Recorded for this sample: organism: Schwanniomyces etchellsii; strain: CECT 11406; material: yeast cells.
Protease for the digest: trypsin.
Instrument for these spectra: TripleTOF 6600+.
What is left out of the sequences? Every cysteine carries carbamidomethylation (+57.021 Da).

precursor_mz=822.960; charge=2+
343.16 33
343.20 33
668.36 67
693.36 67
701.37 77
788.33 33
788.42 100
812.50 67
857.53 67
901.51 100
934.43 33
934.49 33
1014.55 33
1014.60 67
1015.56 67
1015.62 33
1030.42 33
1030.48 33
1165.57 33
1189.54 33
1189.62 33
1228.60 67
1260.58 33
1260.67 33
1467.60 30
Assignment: LLFQELLSMNIAPR
Assignment confidence: medium
Competing matches: LLFQELISMNIAPR (very low)
The I/L forms fit the peaks equally well.
Peak assignments for the first candidate:
343.16 33 ?
343.20 33 ?
668.36 67 ?
693.36 67 ?
701.37 77 y6
788.33 33 ?
788.42 100 y7
812.50 67 ?
857.53 67 ?
901.51 100 y8
934.43 33 ?
934.49 33 ?
1014.55 33 ?
1014.60 67 ?
1015.56 67 ?
1015.62 33 ?
1030.42 33 ?
1030.48 33 ?
1165.57 33 ?
1189.54 33 ?
1189.62 33 b10
1228.60 67 ?
1260.58 33 ?
1260.67 33 ?
1467.60 30 ?